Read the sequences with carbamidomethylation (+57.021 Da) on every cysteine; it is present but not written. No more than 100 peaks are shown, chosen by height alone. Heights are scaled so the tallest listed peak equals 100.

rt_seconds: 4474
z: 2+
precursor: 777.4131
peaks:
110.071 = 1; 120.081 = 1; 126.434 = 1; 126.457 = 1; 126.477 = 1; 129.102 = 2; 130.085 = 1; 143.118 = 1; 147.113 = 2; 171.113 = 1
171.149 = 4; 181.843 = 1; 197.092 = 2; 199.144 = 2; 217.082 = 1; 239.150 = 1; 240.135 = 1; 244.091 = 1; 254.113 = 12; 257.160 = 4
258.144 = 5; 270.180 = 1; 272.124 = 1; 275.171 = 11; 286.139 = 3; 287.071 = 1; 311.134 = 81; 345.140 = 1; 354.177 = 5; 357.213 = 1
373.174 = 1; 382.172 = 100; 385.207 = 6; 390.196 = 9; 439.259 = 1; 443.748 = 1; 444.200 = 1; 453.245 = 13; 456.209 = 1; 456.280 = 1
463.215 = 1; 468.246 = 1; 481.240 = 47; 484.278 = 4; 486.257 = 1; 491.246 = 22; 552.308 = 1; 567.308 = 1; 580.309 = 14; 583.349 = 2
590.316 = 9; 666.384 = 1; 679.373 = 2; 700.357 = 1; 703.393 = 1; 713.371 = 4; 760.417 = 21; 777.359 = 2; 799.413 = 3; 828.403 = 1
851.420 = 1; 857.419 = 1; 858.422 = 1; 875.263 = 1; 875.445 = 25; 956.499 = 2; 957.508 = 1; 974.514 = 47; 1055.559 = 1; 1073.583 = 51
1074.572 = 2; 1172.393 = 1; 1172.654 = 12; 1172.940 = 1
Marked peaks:
- 147.113: y1
- 275.171: y2
- 390.196: y3
- 491.246: y4
- 590.316: y5
- 703.393: y6
- 760.417: y7
- 875.445: y8
- 974.514: y9
- 1073.583: y10
- 1172.654: y11
- 197.092: b2
- 254.113: b3
- 311.134: b4
- 382.172: b5
- 481.240: b6
- 580.309: b7
- 679.373: b8
- 851.420: b10
- 129.102: y1-H2O
- 130.085: y1-NH3
- 257.160: y2-H2O
- 258.144: y2-NH3
- 373.174: y3-NH3
- 956.499: y9-H2O
- 354.177: a5
- 453.245: a6
- 143.118: int. AV-CO
- 171.113: int. AV
- 171.149: int. VV-CO
- 199.144: int. VV
- 217.082: int. TD
- 244.091: int. DQ
- 270.180: int. AVV
- 272.124: int. VDG
- 286.139: int. DGL
- 345.140: int. TDQ
- 385.207: int. VDGL
- 957.508: y9-H2O isotope
Putative peptide: VN(-nh3)GGAVVVDGLVTDQK (prob. 0.70)
Observed mass: 1552.812 Da

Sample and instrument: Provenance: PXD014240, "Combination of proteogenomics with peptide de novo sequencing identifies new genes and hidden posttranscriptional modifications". The sample was taken from Sordaria macrospora. The sample: strain: R19027 (wild type); genotype: wild type; genome: PRJNA391581; material: mycelium; time: 7 days; medium: BMM liquid medium; method: trypsin digestion, pH 8. Protease: trypsin.